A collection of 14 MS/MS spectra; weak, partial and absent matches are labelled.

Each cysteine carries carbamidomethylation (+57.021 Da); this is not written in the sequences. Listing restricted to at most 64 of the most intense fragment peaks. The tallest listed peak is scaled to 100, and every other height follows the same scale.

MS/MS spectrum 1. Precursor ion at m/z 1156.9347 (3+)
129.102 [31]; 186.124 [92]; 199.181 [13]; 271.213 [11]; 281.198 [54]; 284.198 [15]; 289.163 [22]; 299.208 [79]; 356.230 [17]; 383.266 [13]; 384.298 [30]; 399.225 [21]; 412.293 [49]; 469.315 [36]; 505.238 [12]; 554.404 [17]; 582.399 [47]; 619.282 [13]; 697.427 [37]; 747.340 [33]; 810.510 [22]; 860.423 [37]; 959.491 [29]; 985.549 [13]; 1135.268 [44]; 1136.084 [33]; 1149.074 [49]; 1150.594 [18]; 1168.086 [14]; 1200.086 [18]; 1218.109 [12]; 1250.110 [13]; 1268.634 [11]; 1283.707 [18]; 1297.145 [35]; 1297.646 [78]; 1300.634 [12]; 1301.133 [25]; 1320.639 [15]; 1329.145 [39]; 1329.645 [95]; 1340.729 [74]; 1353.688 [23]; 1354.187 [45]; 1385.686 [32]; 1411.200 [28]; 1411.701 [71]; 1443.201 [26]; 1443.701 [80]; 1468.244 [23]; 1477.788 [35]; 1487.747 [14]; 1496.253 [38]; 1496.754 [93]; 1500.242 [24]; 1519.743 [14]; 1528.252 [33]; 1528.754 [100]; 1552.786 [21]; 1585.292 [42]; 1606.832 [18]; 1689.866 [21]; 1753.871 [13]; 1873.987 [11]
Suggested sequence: GKIIGIDLGTTNSCVAIM[Oxidation]EHGKPVVIQNSEGGR with an M+2 precursor 0.99
PTMs: oxidation on M18
Chemical formula: C146H248N44O49S2
Intensity explained: 83%
Measured neutral mass: 3467.782 Da (M+2 peak)
Peaks accounted for: {"b2": 186.124, "a3": 271.213, "b3-18": 281.198, "int IIG": 284.198, "y3": 289.163, "b3": 299.208, "a4": 384.298, "int IGID": 399.225, "b4": 412.293, "b5": 469.315, "y5": 505.238, "a6": 554.404, "b6": 582.399, "y6": 619.282, "b7": 697.427, "y7": 747.340, "b8": 810.510, "y8": 860.423, "y9": 959.491, "prec-17^3+": 1150.594, "y23-64^2+": 1218.109, "y23^2+": 1250.110, "y24-64^2+": 1268.634, "y12": 1283.707, "y25-64^2+": 1297.145, "y25-64^2+ iso1": 1297.646, "y24^2+": 1300.634, "y24^2+ iso1": 1301.133, "y25-17^2+": 1320.639, "y25^2+": 1329.145, "y25^2+ iso1": 1329.645, "y13": 1340.729, "y26-64^2+": 1353.688, "y26-64^2+ iso1": 1354.187, "y26^2+": 1385.686, "y27-64^2+": 1411.200, "y27-64^2+ iso1": 1411.701, "y27^2+": 1443.201, "y27^2+ iso1": 1443.701, "y14": 1477.788, "y29-64^2+": 1496.253, "y29-64^2+ iso1": 1496.754, "y29-17^2+": 1519.743, "y29^2+": 1528.252, "y29^2+ iso1": 1528.754, "y15": 1606.832, "y16-64": 1689.866, "y16": 1753.871, "y18-64": 1873.987}

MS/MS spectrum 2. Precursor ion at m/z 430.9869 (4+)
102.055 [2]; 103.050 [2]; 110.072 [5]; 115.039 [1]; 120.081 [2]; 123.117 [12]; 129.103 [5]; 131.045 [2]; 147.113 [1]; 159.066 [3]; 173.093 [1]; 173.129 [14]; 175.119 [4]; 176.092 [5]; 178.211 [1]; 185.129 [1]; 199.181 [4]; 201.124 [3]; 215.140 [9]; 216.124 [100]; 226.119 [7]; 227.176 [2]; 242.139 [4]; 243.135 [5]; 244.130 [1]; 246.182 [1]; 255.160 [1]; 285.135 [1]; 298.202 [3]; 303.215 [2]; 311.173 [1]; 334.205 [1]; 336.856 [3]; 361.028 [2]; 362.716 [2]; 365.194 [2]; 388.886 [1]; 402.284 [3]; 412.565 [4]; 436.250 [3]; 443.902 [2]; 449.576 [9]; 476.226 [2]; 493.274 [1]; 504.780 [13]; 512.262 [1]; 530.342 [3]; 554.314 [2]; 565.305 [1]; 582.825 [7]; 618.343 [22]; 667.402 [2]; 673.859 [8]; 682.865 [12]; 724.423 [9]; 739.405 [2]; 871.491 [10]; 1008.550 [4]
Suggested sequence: [Acetyl]-SLLEAGVHFGHQVKR with an M+1 precursor 0.99
PTMs: acetylation on the N-terminus
Chemical formula: C77H122N24O21
Intensity explained: 44%
Measured neutral mass: 1719.918 Da (M+1 peak)
Peaks accounted for: {"a1": 102.055, "imm. H": 110.072, "imm. F": 120.081, "y1": 175.119, "int LL-28": 199.181, "a2": 215.140, "int LL": 227.176, "b2": 243.135, "int HF": 285.135, "y2": 303.215, "y5^2+": 334.205, "y8^3+": 336.856, "y6^2+": 362.716, "int HQV": 365.194, "y10^3+": 388.886, "y3": 402.284, "y11^3+": 412.565, "y7^2+": 436.250, "y13^3+": 493.274, "y8^2+": 504.780, "y4": 530.342, "y9^2+": 554.314, "y10^2+": 582.825, "y11^2+": 618.343, "y5": 667.402, "y12-18^2+": 673.859, "y12^2+": 682.865, "y6": 724.423, "y13^2+": 739.405, "y7": 871.491, "y8": 1008.550}

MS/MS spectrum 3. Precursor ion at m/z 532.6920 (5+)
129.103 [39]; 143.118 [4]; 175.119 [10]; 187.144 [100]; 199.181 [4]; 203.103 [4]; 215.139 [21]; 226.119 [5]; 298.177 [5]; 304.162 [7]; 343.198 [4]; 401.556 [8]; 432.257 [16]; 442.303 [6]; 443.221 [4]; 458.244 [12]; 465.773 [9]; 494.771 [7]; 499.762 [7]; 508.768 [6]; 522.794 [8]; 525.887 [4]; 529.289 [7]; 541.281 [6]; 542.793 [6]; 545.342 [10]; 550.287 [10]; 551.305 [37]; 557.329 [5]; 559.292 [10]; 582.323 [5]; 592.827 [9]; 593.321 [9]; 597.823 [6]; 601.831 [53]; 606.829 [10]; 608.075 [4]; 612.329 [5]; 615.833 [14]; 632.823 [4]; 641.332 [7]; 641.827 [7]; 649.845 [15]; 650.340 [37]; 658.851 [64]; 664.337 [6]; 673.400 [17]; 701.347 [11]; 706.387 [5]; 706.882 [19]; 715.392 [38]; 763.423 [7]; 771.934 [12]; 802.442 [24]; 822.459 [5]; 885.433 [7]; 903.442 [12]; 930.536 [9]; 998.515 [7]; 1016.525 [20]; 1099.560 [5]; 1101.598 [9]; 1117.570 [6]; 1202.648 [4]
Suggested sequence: none found
Measured neutral mass: 2658.424 Da

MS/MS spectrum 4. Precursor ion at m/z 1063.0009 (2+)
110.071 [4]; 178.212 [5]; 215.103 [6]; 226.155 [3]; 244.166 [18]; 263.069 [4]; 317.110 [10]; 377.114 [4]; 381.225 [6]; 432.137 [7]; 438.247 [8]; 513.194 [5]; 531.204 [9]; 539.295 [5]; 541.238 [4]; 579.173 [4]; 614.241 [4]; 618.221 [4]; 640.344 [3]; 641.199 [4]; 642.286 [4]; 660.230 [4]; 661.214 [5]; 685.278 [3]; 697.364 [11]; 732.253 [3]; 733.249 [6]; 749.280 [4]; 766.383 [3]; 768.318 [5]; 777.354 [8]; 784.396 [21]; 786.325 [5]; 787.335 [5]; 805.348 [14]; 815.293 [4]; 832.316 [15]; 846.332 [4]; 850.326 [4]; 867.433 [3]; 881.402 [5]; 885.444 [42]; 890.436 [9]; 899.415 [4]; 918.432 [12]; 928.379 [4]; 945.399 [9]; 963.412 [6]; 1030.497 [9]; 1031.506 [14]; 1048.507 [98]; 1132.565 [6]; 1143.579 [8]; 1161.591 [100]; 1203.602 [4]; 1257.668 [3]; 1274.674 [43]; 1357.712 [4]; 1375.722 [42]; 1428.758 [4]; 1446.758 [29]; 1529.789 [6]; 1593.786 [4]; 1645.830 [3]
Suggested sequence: VDSNDM[Oxidation]ATIIYTSGTTGHPK with an M+1 precursor 0.99
PTMs: oxidation on M6
Chemical formula: C89H142N24O34S
Intensity explained: 85%
Measured neutral mass: 2123.987 Da (M+1 peak)
Peaks accounted for: {"imm. H": 110.071, "b2": 215.103, "y2-18": 226.155, "y2": 244.166, "int DM[Oxidation]": 263.069, "int DSN": 317.110, "int NDM[Oxidation]": 377.114, "y3": 381.225, "int DSND": 432.137, "y4": 438.247, "b5-18": 513.194, "b5": 531.204, "y5": 539.295, "b6-64": 614.241, "y6": 640.344, "b6-18": 660.230, "b6-17": 661.214, "b7-64": 685.278, "y7": 697.364, "b7-17": 732.253, "b7-17 iso1": 733.249, "b7": 749.280, "y8-18": 766.383, "y8": 784.396, "b8-64": 786.325, "b8-64 iso1": 787.335, "b8-18": 832.316, "b8": 850.326, "y9-18": 867.433, "y9": 885.444, "b9-64": 899.415, "b9-18": 945.399, "b9": 963.412, "y10-18": 1030.497, "y10-18 iso1": 1031.506, "y10": 1048.507, "y11-18": 1143.579, "y11": 1161.591, "y12": 1274.674, "y13-18": 1357.712, "y13": 1375.722, "y14-18": 1428.758, "y14": 1446.758, "y15-64": 1529.789, "y15": 1593.786}

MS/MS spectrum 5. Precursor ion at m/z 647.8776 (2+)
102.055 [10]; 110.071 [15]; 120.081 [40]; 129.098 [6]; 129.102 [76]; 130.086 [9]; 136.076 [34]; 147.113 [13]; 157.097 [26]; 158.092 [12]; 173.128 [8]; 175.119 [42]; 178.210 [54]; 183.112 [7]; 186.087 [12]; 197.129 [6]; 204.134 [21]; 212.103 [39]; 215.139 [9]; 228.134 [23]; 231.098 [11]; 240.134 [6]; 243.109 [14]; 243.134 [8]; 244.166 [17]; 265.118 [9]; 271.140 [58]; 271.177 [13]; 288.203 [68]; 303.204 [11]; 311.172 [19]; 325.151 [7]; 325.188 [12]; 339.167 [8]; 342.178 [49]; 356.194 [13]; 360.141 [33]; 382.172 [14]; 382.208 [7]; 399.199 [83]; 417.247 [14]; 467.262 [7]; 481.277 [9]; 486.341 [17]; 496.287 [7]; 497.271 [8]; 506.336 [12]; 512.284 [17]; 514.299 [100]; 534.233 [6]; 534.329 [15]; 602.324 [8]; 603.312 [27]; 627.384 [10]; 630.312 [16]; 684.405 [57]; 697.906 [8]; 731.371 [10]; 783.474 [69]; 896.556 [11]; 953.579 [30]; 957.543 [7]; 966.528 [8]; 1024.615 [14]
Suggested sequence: [Acetyl]-LN[Deamidated]AGIVGLPNVGK 0.90
PTMs: acetylation on the N-terminus and deamidation on N2
Chemical formula: C58H99N15O18
Intensity explained: 39%
Measured neutral mass: 1293.741 Da
Peaks accounted for: {"y1-18": 129.102, "y1-17": 130.086, "y1": 147.113, "y2": 204.134, "a2": 243.134, "int NVG": 271.140, "y3": 303.204, "int PNV": 311.172, "int LPN": 325.188, "int GLPN": 382.208, "y4": 417.247, "y5-17": 497.271, "y5": 514.299, "y6": 627.384, "y7": 684.405, "y8": 783.474, "y9": 896.556, "y10": 953.579, "y11": 1024.615}

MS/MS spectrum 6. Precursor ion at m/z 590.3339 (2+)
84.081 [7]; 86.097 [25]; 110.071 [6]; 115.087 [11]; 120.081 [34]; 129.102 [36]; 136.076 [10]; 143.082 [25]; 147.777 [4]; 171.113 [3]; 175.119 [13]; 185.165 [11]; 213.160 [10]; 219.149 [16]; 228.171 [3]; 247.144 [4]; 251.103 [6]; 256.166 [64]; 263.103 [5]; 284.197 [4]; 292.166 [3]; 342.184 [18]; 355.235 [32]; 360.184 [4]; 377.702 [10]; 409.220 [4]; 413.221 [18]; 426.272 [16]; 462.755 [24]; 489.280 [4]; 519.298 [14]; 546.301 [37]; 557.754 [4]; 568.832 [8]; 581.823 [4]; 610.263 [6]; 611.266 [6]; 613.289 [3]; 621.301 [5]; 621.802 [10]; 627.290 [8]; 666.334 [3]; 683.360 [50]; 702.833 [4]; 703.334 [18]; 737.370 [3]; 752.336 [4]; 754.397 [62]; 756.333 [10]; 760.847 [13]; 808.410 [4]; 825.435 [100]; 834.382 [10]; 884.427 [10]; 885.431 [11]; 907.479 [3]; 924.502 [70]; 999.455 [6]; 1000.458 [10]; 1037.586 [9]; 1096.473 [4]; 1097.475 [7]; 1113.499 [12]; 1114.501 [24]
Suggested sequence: [Acetyl]-VIVAAHGNSLR with an M+1 precursor 0.99
PTMs: acetylation on the N-terminus
Chemical formula: C51H87N17O15
Intensity explained: 58%
Measured neutral mass: 1178.653 Da (M+1 peak)
Peaks accounted for: {"imm. L/I": 86.097, "imm. H": 110.071, "int AA-28": 115.087, "int AA": 143.082, "int VA": 171.113, "y1": 175.119, "int IV-28": 185.165, "int IV": 213.160, "int IVA": 284.197, "y6^2+": 342.184, "int IVAA": 355.235, "y7^2+": 377.702, "y8^2+": 413.221, "y9^2+": 462.755, "y4": 489.280, "y10^2+": 519.298, "y5": 546.301, "y6-17": 666.334, "y6": 683.360, "y7-17": 737.370, "y7": 754.397, "y8-17": 808.410, "y8": 825.435, "y9-17": 907.479, "y9": 924.502, "y10": 1037.586}

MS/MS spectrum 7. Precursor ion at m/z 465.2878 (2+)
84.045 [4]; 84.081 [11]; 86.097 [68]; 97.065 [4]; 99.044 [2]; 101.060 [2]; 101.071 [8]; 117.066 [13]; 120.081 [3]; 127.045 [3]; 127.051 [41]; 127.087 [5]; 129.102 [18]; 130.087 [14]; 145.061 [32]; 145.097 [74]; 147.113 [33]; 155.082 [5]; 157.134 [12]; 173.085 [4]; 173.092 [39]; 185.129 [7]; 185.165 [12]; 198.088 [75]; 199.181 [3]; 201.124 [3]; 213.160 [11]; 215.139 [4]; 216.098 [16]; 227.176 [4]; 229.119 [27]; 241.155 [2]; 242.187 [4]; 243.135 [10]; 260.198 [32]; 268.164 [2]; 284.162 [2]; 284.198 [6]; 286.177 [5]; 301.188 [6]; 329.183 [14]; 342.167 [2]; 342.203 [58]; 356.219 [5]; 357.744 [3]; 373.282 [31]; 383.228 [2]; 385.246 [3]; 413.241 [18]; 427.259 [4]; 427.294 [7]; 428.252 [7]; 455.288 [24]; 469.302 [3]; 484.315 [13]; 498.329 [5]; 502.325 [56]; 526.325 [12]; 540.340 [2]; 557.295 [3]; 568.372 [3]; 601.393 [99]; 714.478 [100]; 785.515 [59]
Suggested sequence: [Acetyl]-TALVELLK with an M+1 precursor 0.90
PTMs: acetylation on the N-terminus
Chemical formula: C43H77N9O13
Intensity explained: 65%
Measured neutral mass: 928.561 Da (M+1 peak)
Peaks accounted for: {"imm. E-18": 84.045, "imm. K-17": 84.081, "imm. L/I": 86.097, "y1-18": 129.102, "y1-17": 130.087, "y1": 147.113, "int AL-28": 157.134, "int AL": 185.129, "int LV-28": 185.165, "int LL-28": 199.181, "int VE-28": 201.124, "int LV": 213.160, "int EL-28": 215.139, "int LL": 227.176, "int VE": 229.119, "y2-18": 242.187, "int EL": 243.135, "y2": 260.198, "int ALV": 284.198, "int LVE": 342.203, "int ELL": 356.219, "y6^2+": 357.744, "y3": 373.282, "int ALVE": 413.241, "b4": 427.259, "int LVEL": 455.288, "y4-18": 484.315, "y4": 502.325, "y5": 601.393, "y6": 714.478, "y7": 785.515}

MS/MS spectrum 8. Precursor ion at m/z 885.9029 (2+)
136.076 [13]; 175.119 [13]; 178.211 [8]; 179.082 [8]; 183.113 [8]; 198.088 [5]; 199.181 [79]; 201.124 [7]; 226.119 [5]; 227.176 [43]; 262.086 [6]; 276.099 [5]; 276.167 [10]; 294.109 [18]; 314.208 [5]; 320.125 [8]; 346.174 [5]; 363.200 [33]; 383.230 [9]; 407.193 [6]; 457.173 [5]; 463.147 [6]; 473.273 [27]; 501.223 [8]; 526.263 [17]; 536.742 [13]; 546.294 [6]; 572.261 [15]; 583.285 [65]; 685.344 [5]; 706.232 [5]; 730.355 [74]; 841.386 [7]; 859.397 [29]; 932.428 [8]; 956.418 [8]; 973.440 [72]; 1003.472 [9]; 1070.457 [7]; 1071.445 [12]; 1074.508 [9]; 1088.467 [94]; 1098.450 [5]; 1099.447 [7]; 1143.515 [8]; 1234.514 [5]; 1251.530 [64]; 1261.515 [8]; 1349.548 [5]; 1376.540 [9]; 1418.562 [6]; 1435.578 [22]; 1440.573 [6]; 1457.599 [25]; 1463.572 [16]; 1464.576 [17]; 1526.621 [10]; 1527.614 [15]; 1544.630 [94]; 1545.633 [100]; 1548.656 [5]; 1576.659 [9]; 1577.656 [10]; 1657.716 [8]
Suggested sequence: not identified
Measured neutral mass: 1769.791 Da

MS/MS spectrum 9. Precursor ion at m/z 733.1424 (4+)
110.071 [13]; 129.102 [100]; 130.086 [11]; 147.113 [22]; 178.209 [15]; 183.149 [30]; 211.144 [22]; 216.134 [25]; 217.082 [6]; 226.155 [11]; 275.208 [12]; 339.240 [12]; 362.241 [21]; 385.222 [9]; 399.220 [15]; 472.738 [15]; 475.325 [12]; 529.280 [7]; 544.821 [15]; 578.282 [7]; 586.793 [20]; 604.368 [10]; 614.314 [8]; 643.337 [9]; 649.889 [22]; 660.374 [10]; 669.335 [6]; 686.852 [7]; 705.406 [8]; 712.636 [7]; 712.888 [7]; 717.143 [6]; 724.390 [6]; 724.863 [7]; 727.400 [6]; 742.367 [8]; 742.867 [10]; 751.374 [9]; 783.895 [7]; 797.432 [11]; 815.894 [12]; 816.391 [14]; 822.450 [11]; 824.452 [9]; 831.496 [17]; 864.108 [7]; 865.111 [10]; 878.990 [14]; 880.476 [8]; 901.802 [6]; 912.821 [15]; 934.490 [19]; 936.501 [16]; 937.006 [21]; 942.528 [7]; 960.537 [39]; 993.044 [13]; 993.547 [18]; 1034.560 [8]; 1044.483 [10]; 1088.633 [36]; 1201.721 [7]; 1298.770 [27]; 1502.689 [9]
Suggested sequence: KPLFSSHM[Oxidation]LDLSEEPIKENIEISKK with an M+1 precursor 0.99
PTMs: oxidation on M8
Chemical formula: C130H214N32O42S
Intensity explained: 84%
Measured neutral mass: 2928.540 Da (M+1 peak)
Peaks accounted for: {"imm. H": 110.071, "y1-18": 129.102, "y1-17": 130.086, "y1": 147.113, "int PL-28": 183.149, "int PL": 211.144, "int SK": 216.134, "int SE": 217.082, "b2": 226.155, "y2": 275.208, "b3": 339.240, "y3": 362.241, "b7^2+": 399.220, "b8^2+": 472.738, "y4": 475.325, "b9^2+": 529.280, "y9^2+": 544.821, "b10-17^2+": 578.282, "b10^2+": 586.793, "y5": 604.368, "b16^3+": 614.314, "b11^2+": 643.337, "y11^2+": 649.889, "b6": 660.374, "int PLFSSH": 669.335, "b12^2+": 686.852, "y12-18^2+": 705.406, "b13-18^2+": 742.367, "b13-17^2+": 742.867, "b13^2+": 751.374, "b7": 797.432, "b14^2+": 815.894, "b14^2+ iso1": 816.391, "y14^2+": 822.450, "y7": 831.496, "y22^3+": 864.108, "y15^2+": 878.990, "b8-64": 880.476, "y23^3+": 901.802, "y16^2+": 936.501, "y16^2+ iso1": 937.006, "y8-18": 942.528, "y8": 960.537, "y17^2+": 993.044, "b9-64": 993.547, "y9": 1088.633, "y10": 1201.721, "y11": 1298.770}

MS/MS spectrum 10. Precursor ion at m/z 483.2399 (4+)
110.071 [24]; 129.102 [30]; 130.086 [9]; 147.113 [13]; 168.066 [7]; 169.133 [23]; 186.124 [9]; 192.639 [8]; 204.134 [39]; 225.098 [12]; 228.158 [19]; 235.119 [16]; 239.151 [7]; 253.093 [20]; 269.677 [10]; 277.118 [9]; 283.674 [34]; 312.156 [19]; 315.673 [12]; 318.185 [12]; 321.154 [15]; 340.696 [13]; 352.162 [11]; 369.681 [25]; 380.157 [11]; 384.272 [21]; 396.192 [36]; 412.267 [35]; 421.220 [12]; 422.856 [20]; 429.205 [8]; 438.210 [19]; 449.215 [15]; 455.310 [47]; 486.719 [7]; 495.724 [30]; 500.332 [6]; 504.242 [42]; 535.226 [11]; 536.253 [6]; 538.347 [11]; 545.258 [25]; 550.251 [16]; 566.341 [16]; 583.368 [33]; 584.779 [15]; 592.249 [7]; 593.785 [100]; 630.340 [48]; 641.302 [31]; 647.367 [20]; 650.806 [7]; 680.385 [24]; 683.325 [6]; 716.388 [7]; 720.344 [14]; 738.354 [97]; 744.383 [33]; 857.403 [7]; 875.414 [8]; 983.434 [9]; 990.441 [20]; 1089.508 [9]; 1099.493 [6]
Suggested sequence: VRGVAM[Oxidation]NPVDHPHGGGEGK 0.99
PTMs: oxidation on M6
Chemical formula: C80H128N28O26S
Intensity explained: 75%
Measured neutral mass: 1928.930 Da
Peaks accounted for: {"imm. H": 110.071, "y1-18": 129.102, "y1-17": 130.086, "y1": 147.113, "y2-18": 186.124, "y2": 204.134, "int DH-28": 225.098, "int HP": 235.119, "b2-17": 239.151, "int DH": 253.093, "int PVD": 312.156, "b6^2+": 315.673, "y7^2+": 321.154, "int VDH": 352.162, "y8^2+": 369.681, "a4": 384.272, "y12^3+": 396.192, "b4": 412.267, "b8^2+": 421.220, "int HPHG": 429.205, "y9^2+": 438.210, "int PVDH": 449.215, "y10-18^2+": 486.719, "y10^2+": 495.724, "y6": 504.242, "int PHGGGE": 535.226, "y11-18^2+": 536.253, "y11^2+": 545.258, "b6-64": 566.341, "y12-18^2+": 584.779, "y12^2+": 593.785, "b6": 630.340, "y7": 641.302, "y13^2+": 650.806, "b7-64": 680.385, "int PVDHPH": 683.325, "a7": 716.388, "y8-18": 720.344, "y8": 738.354, "b7": 744.383, "y9-18": 857.403, "y9": 875.414, "y10": 990.441, "y11": 1089.508}

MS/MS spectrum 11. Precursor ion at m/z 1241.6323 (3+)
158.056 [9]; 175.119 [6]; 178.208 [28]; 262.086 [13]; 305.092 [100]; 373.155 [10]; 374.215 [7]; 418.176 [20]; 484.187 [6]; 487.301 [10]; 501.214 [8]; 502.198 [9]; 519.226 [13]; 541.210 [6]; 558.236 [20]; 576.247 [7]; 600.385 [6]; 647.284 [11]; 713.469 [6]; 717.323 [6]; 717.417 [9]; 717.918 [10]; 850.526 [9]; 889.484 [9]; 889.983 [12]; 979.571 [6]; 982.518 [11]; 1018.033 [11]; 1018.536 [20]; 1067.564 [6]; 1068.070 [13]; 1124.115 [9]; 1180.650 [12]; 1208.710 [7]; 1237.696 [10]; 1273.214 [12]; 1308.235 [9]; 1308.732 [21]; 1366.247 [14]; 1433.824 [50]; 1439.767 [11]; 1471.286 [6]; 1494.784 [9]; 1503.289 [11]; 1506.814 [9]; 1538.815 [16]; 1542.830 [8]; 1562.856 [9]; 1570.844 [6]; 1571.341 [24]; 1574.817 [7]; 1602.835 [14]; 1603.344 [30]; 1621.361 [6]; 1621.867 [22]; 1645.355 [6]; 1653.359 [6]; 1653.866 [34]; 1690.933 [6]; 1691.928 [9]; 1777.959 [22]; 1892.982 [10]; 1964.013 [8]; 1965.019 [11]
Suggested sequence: [Acetyl]-N[Deamidated]M[Oxidation]ITGAAQM[Oxidation]DAAILLVAADSGAEPQTKEHLLLAQR 0.99
PTMs: acetylation on the N-terminus, deamidation on N1, oxidation on M2 and oxidation on M9
Chemical formula: C158H264N44O55S2
Intensity explained: 54%
Measured neutral mass: 3721.875 Da
Peaks accounted for: {"y1": 175.119, "y3": 374.215, "int AAQM[Oxidation]": 418.176, "y4": 487.301, "y5": 600.385, "y6": 713.469, "y12^2+": 717.417, "y12^2+ iso1": 717.918, "y7": 850.526, "y16^2+": 889.484, "y16^2+ iso1": 889.983, "y8": 979.571, "y18^2+": 982.518, "y19^2+": 1018.033, "y19^2+ iso1": 1018.536, "y20^2+": 1067.564, "y20^2+ iso1": 1068.070, "y21^2+": 1124.115, "y22^2+": 1180.650, "y10": 1208.710, "y25^2+": 1308.235, "y25^2+ iso1": 1308.732, "y12": 1433.824, "y28-64^2+": 1471.286, "y28-17^2+": 1494.784, "y28^2+": 1503.289, "y29-64^2+": 1506.814, "y29^2+": 1538.815, "y13": 1562.856, "y31-64^2+": 1570.844, "y31^2+": 1602.835, "y31^2+ iso1": 1603.344, "y32-64^2+": 1621.361, "y32^2+": 1653.359, "y15": 1690.933, "y15 iso1": 1691.928, "y16": 1777.959, "y17": 1892.982, "y18": 1964.013, "y18 iso1": 1965.019}

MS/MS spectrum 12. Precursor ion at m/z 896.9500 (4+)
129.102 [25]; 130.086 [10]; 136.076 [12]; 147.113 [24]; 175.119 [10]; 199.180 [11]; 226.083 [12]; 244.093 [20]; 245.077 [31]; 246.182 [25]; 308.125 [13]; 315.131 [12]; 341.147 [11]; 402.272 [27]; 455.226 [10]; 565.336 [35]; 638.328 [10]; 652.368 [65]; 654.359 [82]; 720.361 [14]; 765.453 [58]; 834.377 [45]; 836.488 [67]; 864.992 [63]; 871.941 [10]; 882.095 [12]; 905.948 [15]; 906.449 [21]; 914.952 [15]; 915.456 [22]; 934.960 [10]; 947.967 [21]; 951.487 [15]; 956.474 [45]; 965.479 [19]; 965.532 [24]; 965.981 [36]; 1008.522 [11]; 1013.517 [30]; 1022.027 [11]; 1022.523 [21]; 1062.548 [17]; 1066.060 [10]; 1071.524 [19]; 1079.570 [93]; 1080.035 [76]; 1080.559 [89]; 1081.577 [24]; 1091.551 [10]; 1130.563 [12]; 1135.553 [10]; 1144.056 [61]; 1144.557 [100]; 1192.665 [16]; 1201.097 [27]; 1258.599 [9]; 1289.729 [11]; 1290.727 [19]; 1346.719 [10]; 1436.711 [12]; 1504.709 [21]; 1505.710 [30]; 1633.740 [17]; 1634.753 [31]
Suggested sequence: not identified
Measured neutral mass: 3583.771 Da

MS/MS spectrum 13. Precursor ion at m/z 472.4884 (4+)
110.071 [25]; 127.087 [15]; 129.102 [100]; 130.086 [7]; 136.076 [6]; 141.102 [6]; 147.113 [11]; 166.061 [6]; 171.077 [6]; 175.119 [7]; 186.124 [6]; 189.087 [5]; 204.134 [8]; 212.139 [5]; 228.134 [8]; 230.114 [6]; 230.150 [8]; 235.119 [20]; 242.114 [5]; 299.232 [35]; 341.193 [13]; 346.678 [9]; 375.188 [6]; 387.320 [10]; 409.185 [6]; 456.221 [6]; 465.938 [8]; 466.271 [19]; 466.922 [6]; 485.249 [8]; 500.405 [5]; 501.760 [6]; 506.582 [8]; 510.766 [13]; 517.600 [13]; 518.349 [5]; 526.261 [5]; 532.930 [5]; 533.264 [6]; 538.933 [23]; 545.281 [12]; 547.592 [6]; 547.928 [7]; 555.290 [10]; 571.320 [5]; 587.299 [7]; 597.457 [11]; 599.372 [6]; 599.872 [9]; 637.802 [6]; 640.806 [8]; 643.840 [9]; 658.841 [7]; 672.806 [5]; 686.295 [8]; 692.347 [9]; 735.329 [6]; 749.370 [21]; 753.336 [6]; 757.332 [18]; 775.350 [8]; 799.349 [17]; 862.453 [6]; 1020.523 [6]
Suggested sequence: [Acetyl]-TKPHM[Oxidation]NVGTIGHVDHGK with an M+1 precursor 0.90 or [Acetyl]-TKPHM[Oxidation]N[Deamidated]VGTIGHVDHGK 0.10
PTMs: acetylation on the N-terminus and oxidation on M5
Chemical formula: C80H128N26O25S
Intensity explained: 43%
Measured neutral mass: 1885.924 Da (M+1 peak)
Peaks accounted for, assuming the first: {"imm. H": 110.071, "y1-18": 129.102, "y1-17": 130.086, "y1": 147.113, "y2-18": 186.124, "y2": 204.134, "y3": 341.193, "y6^2+": 346.678, "y7^2+": 375.188, "int GHVD": 409.185, "y4": 456.221, "y10-18^2+": 501.760, "y14^3+": 506.582, "y10^2+": 510.766, "y15^3+": 538.933, "y5": 555.290, "y6": 692.347, "y7": 749.370, "y8": 862.453, "y10": 1020.523}

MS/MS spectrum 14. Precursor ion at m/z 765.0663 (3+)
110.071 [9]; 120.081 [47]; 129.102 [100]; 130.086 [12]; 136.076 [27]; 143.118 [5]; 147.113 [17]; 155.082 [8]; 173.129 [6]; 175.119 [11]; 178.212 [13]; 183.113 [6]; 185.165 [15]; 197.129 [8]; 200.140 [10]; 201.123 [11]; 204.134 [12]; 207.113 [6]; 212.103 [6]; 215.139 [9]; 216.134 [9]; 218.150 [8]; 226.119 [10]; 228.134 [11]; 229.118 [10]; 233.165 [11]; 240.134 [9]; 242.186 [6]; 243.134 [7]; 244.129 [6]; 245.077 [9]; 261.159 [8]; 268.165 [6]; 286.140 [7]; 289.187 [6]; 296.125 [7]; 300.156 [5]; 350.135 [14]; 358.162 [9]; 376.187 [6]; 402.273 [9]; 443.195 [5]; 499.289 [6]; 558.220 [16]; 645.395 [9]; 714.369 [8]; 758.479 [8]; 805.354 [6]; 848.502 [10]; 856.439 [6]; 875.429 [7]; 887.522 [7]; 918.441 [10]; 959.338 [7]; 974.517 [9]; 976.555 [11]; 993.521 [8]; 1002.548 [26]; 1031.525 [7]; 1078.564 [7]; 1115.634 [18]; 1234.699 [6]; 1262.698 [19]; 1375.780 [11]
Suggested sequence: [Acetyl]-SKVEN[Deamidated]M[Oxidation]GIIFIDEIDKIAAK 0.90
PTMs: acetylation on the N-terminus, deamidation on N5 and oxidation on M6
Chemical formula: C102H169N23O34S
Intensity explained: 47%
Measured neutral mass: 2292.177 Da
Peaks accounted for: {"imm. F": 120.081, "y1-18": 129.102, "y1-17": 130.086, "y1": 147.113, "y2-18": 200.140, "y2-17": 201.123, "y2": 218.150, "b2-18": 240.134, "y3": 289.187, "int IDE": 358.162, "int FID": 376.187, "y4": 402.273, "y6": 645.395, "y7": 758.479, "y8": 887.522, "y9": 1002.548, "b9": 1031.525, "y10": 1115.634, "y11": 1262.698, "y12": 1375.780}

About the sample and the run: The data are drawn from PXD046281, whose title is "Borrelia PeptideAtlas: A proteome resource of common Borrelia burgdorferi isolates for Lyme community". The sample is from Borreliella burgdorferi. Proteome resource for common Borrelia burgdorferi isolates, built from total proteome, secretome and membrane proteome datasets of laboratory and infective isolates grown under different conditions. These runs cover B31 in stationary phase, surface-biotinylated membrane proteome of B31-5A4, and a high pH fractionated total proteome of B31-5A4.